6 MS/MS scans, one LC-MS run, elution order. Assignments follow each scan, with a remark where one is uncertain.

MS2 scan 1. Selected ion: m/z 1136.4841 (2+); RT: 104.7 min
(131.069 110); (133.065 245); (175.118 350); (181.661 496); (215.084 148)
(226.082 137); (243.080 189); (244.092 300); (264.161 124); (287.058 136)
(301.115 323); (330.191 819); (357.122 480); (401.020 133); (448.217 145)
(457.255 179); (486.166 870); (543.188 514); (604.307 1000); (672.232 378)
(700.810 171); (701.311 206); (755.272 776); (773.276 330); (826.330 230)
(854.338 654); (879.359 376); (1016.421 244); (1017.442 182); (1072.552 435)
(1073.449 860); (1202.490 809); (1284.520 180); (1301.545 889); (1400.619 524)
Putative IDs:
#1 C(pyrocam)VNEGETVVVEGHC(cam)DGVSADR 75%
Fragment matches:
(131.069 110) ?; (133.065 245) ?; (175.118 350) y1; (181.661 496) ?; (215.084 148) a2
(226.082 137) internal NE-H2O; (243.080 189) b2; (244.092 300) internal NE; (264.161 124) ?; (287.058 136) ?
(301.115 323) internal NEG; (330.191 819) ?; (357.122 480) b3; (401.020 133) ?; (448.217 145) y4
(457.255 179) ?; (486.166 870) b4; (543.188 514) b5; (604.307 1000) y6; (672.232 378) b6
(700.810 171) y13++; (701.311 206) y7-H2O; (755.272 776) b7-H2O; (773.276 330) b7; (826.330 230) b15-NH3++
(854.338 654) b8-H2O; (879.359 376) y8; (1016.421 244) y9; (1017.442 182) ?; (1072.552 435) ?
(1073.449 860) y10; (1202.490 809) y11; (1284.520 180) y12-NH3; (1301.545 889) y12; (1400.619 524) y13

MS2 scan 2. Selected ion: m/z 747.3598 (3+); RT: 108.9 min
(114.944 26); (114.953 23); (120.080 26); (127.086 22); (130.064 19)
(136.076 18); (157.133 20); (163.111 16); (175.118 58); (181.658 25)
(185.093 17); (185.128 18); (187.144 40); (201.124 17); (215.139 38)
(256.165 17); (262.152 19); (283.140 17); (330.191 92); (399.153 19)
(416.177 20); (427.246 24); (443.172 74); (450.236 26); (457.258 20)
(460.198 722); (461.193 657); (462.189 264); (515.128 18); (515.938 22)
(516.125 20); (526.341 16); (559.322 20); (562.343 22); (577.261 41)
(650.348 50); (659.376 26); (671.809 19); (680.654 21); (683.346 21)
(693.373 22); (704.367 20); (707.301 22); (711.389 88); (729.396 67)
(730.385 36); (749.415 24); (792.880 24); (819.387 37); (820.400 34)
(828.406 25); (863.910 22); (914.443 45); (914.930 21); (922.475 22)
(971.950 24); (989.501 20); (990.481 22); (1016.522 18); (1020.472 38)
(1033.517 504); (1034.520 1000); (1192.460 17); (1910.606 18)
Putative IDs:
#1 LSPDTAAEIGAADGEAVTVSTSR plus a sodium ion in place of a proton (+21.982 Da), site not determined 40%
Fragment matches:
(114.944 26) ?; (114.953 23) ?; (120.080 26) ?; (127.086 22) ?; (130.064 19) ?
(136.076 18) ?; (157.133 20) ?; (163.111 16) ?; (175.118 58) y1; (181.658 25) ?
(185.093 17) ?; (185.128 18) ?; (187.144 40) ?; (201.124 17) b2; (215.139 38) ?
(256.165 17) ?; (262.152 19) y2; (283.140 17) ?; (330.191 92) ?; (399.153 19) ?
(416.177 20) ?; (427.246 24) ?; (443.172 74) ?; (450.236 26) y4; (457.258 20) ?
(460.198 722) ?; (461.193 657) ?; (462.189 264) ?; (515.128 18) ?; (515.938 22) ?
(516.125 20) ?; (526.341 16) ?; (559.322 20) ?; (562.343 22) ?; (577.261 41) ?
(650.348 50) y6; (659.376 26) ?; (671.809 19) y14++; (680.654 21) y21+++; (683.346 21) ?
(693.373 22) ?; (704.367 20) ?; (707.301 22) ?; (711.389 88) ?; (729.396 67) ?
(730.385 36) ?; (749.415 24) y7; (792.880 24) y16++; (819.387 37) y17-H2O++; (820.400 34) ?
(828.406 25) y17++; (863.910 22) y18++; (914.443 45) y19++; (914.930 21) ?; (922.475 22) ?
(971.950 24) y20++; (989.501 20) y10-NH3; (990.481 22) ?; (1016.522 18) ?; (1020.472 38) y21++
(1033.517 504) ?; (1034.520 1000) ?; (1192.460 17) ?; (1910.606 18) ?

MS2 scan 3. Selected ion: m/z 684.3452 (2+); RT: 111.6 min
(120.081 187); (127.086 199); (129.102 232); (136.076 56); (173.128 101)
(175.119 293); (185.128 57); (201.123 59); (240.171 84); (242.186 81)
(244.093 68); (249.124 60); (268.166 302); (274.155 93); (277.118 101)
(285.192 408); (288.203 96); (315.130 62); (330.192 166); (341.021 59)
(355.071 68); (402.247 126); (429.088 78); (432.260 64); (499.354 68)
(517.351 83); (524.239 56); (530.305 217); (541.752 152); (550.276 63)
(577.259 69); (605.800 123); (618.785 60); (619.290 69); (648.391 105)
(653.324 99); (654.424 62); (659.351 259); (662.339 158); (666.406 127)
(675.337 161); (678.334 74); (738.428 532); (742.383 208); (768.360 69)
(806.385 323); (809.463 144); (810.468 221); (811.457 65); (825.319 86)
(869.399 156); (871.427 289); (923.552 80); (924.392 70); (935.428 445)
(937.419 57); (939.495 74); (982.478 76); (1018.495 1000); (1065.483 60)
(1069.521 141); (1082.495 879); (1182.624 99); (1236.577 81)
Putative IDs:
#1 QGLSLTDSVYER 85%
Intensity explained: 10%
Fragment matches:
(120.081 187) ?; (127.086 199) ?; (129.102 232) ?; (136.076 56) imm(Y); (173.128 101) ?
(175.119 293) y1; (185.128 57) ?; (201.123 59) ?; (240.171 84) ?; (242.186 81) ?
(244.093 68) ?; (249.124 60) ?; (268.166 302) ?; (274.155 93) ?; (277.118 101) ?
(285.192 408) ?; (288.203 96) ?; (315.130 62) ?; (330.192 166) ?; (341.021 59) ?
(355.071 68) ?; (402.247 126) ?; (429.088 78) ?; (432.260 64) ?; (499.354 68) ?
(517.351 83) ?; (524.239 56) ?; (530.305 217) ?; (541.752 152) ?; (550.276 63) ?
(577.259 69) ?; (605.800 123) ?; (618.785 60) ?; (619.290 69) ?; (648.391 105) ?
(653.324 99) y5; (654.424 62) ?; (659.351 259) ?; (662.339 158) ?; (666.406 127) ?
(675.337 161) prec-H2O++; (678.334 74) ?; (738.428 532) ?; (742.383 208) ?; (768.360 69) y6
(806.385 323) ?; (809.463 144) ?; (810.468 221) ?; (811.457 65) ?; (825.319 86) ?
(869.399 156) y7; (871.427 289) ?; (923.552 80) ?; (924.392 70) ?; (935.428 445) ?
(937.419 57) ?; (939.495 74) ?; (982.478 76) y8; (1018.495 1000) ?; (1065.483 60) ?
(1069.521 141) y9; (1082.495 879) ?; (1182.624 99) ?; (1236.577 81) ?

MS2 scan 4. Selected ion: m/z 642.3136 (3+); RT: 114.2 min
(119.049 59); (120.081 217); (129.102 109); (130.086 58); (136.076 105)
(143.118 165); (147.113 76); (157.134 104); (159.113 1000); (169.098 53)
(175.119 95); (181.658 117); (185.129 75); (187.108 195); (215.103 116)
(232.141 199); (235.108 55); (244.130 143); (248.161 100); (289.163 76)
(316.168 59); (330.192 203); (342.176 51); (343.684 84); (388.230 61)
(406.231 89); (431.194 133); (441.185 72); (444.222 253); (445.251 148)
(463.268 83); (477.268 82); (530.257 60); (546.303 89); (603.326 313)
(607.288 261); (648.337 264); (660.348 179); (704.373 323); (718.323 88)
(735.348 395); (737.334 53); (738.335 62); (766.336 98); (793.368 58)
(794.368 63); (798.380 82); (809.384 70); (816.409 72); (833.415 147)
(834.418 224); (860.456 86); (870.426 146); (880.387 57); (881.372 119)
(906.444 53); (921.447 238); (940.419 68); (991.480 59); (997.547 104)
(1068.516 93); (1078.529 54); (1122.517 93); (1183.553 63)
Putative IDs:
#1 LASENNIDLAGVTGTGVGGR with an aluminium ion in place of three protons (+23.958 Da) (unlocalised) 90%
Fragment matches:
(119.049 59) ?; (120.081 217) ?; (129.102 109) ?; (130.086 58) ?; (136.076 105) ?
(143.118 165) ?; (147.113 76) ?; (157.134 104) a2; (159.113 1000) ?; (169.098 53) ?
(175.119 95) y1; (181.658 117) ?; (185.129 75) b2; (187.108 195) ?; (215.103 116) ?
(232.141 199) y2; (235.108 55) ?; (244.130 143) ?; (248.161 100) ?; (289.163 76) y3
(316.168 59) ?; (330.192 203) ?; (342.176 51) internal NNI; (343.684 84) y8-H2O++; (388.230 61) y4
(406.231 89) ?; (431.194 133) ?; (441.185 72) ?; (444.222 253) ?; (445.251 148) y5
(463.268 83) ?; (477.268 82) ?; (530.257 60) ?; (546.303 89) y6; (603.326 313) y7
(607.288 261) ?; (648.337 264) ?; (660.348 179) ?; (704.373 323) y8; (718.323 88) ?
(735.348 395) ?; (737.334 53) ?; (738.335 62) ?; (766.336 98) ?; (793.368 58) ?
(794.368 63) ?; (798.380 82) ?; (809.384 70) ?; (816.409 72) ?; (833.415 147) ?
(834.418 224) ?; (860.456 86) y10; (870.426 146) ?; (880.387 57) ?; (881.372 119) b8
(906.444 53) y19++; (921.447 238) ?; (940.419 68) ?; (991.480 59) ?; (997.547 104) ?
(1068.516 93) ?; (1078.529 54) ?; (1122.517 93) b11; (1183.553 63) y13

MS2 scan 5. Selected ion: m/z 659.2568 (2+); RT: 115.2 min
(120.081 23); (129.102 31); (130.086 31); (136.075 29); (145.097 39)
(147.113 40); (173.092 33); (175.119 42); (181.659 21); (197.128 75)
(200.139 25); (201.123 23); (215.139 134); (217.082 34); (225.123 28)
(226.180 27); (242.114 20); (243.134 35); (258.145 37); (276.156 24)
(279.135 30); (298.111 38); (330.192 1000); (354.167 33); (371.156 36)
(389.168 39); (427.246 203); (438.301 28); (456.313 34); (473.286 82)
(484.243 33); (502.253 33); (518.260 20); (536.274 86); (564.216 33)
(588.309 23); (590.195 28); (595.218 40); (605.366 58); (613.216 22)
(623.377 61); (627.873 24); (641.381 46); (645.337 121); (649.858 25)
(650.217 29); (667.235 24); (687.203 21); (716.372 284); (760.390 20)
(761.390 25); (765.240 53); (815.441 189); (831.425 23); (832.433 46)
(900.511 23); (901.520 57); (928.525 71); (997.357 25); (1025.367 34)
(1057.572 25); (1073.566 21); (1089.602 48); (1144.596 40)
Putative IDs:
#1 EIELEDPYEK with an iron(III) ion in place of three protons (+52.911 Da) (unlocalised) 40%
Fragment matches:
(120.081 23) ?; (129.102 31) y1-H2O; (130.086 31) y1-NH3; (136.075 29) imm(Y); (145.097 39) ?
(147.113 40) y1; (173.092 33) ?; (175.119 42) ?; (181.659 21) ?; (197.128 75) ?
(200.139 25) ?; (201.123 23) ?; (215.139 134) a2; (217.082 34) ?; (225.123 28) b2-H2O
(226.180 27) ?; (242.114 20) ?; (243.134 35) b2; (258.145 37) y2-H2O; (276.156 24) y2
(279.135 30) ?; (298.111 38) ?; (330.192 1000) ?; (354.167 33) ?; (371.156 36) ?
(389.168 39) ?; (427.246 203) ?; (438.301 28) ?; (456.313 34) ?; (473.286 82) ?
(484.243 33) ?; (502.253 33) ?; (518.260 20) y4-H2O; (536.274 86) y4; (564.216 33) ?
(588.309 23) ?; (590.195 28) ?; (595.218 40) ?; (605.366 58) ?; (613.216 22) ?
(623.377 61) ?; (627.873 24) ?; (641.381 46) ?; (645.337 121) ?; (649.858 25) ?
(650.217 29) ?; (667.235 24) ?; (687.203 21) ?; (716.372 284) ?; (760.390 20) ?
(761.390 25) ?; (765.240 53) ?; (815.441 189) ?; (831.425 23) ?; (832.433 46) ?
(900.511 23) ?; (901.520 57) ?; (928.525 71) ?; (997.357 25) ?; (1025.367 34) ?
(1057.572 25) ?; (1073.566 21) ?; (1089.602 48) ?; (1144.596 40) ?

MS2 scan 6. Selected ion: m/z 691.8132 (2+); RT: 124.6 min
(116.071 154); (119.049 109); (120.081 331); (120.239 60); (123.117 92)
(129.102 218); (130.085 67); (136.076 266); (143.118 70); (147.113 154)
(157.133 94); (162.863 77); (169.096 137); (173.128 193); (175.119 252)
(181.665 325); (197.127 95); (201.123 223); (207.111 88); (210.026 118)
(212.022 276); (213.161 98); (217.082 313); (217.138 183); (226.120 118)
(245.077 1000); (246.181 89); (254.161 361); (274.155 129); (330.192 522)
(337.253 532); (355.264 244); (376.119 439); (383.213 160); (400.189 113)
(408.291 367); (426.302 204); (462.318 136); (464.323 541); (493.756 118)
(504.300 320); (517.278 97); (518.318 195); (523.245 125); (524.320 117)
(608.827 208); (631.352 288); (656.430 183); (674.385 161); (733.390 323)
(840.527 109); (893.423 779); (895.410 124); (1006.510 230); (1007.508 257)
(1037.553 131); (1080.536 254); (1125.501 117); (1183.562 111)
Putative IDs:
#1 DEMIC(cam)GMAEVVK isolated at M+1 99%
Intensity explained: 29%
Fragment matches:
(116.071 154) ?; (119.049 109) ?; (120.081 331) ?; (120.239 60) ?; (123.117 92) ?
(129.102 218) y1-H2O; (130.085 67) y1-NH3; (136.076 266) ?; (143.118 70) ?; (147.113 154) y1
(157.133 94) ?; (162.863 77) ?; (169.096 137) ?; (173.128 193) ?; (175.119 252) ?
(181.665 325) ?; (197.127 95) ?; (201.123 223) ?; (207.111 88) ?; (210.026 118) ?
(212.022 276) ?; (213.161 98) ?; (217.082 313) a2; (217.138 183) ?; (226.120 118) ?
(245.077 1000) b2; (246.181 89) y2; (254.161 361) ?; (274.155 129) ?; (330.192 522) ?
(337.253 532) ?; (355.264 244) ?; (376.119 439) b3; (383.213 160) ?; (400.189 113) ?
(408.291 367) ?; (426.302 204) ?; (462.318 136) ?; (464.323 541) ?; (493.756 118) ?
(504.300 320) ?; (517.278 97) ?; (518.318 195) ?; (523.245 125) ?; (524.320 117) ?
(608.827 208) ?; (631.352 288) ?; (656.430 183) ?; (674.385 161) ?; (733.390 323) y7
(840.527 109) ?; (893.423 779) y8; (895.410 124) ?; (1006.510 230) y9; (1007.508 257) y9 isotope
(1037.553 131) ?; (1080.536 254) ?; (1125.501 117) ?; (1183.562 111) ?

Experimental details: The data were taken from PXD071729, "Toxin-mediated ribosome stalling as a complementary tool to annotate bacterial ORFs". Taxonomy: Mycobacterium tuberculosis H37Rv. The proteins had been digested by trypsin. What were the spectra measured on? Orbitrap Eclipse.